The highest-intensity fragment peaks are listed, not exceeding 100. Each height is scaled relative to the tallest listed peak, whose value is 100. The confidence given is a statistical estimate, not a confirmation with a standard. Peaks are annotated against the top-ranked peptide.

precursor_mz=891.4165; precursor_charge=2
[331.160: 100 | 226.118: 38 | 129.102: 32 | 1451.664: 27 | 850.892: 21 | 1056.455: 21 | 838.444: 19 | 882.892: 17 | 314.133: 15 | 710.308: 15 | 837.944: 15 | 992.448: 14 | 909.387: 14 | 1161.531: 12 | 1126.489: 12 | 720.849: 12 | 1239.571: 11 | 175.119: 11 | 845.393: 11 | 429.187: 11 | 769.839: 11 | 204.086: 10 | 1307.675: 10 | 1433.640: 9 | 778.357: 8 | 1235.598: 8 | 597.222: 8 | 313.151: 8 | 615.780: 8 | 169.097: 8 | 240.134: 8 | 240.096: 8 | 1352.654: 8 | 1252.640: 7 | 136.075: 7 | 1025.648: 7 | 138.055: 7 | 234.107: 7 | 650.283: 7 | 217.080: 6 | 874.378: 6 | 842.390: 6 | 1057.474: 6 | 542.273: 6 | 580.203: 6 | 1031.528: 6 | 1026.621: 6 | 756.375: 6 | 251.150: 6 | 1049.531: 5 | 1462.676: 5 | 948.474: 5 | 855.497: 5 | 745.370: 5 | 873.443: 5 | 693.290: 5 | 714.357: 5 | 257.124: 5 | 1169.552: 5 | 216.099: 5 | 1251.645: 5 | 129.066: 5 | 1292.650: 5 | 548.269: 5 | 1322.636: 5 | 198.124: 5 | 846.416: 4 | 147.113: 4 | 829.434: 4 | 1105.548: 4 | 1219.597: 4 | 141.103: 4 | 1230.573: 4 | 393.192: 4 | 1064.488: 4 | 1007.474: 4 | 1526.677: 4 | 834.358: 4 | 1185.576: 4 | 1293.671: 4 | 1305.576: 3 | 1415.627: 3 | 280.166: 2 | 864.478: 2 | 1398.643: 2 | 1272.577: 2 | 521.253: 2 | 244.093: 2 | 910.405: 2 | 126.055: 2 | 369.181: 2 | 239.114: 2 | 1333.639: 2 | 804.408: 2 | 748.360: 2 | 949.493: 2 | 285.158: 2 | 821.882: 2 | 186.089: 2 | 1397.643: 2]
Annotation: y2 +QS 234.107; y3 +P 331.160; y8 834.358; b7 748.360; b9 +SL 948.474; b10 +T 1049.531; b12 +GE 1235.598; b13 +S 1322.636; b14 +E 1451.664; y2-18 216.099; y2-17 217.080; y3-18 313.151; y3-17 314.133; b10-18 1031.528; b13-17 1305.576; b14-18 1433.640; parent-17^2+ 882.892
Plausible peptides:
  GFKVDNSSLTGESEPQS	fairly confident
Monoisotopic mass: 1780.8115 Da
Precursor error: +3.9 ppm
Intensity explained: 28%
Bonds covered: 7 of 16
Measured neutral mass: 1780.818 Da
Residues the ladder does not order: G1-S7, S8-L9, G11-E12, Q16-S17

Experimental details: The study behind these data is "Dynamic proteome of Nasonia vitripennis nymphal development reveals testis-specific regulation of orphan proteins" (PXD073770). Species of origin: Nasonia vitripennis. The protein sample was treated with trypsin for digestion. The spectra were recorded on Q Exactive HF.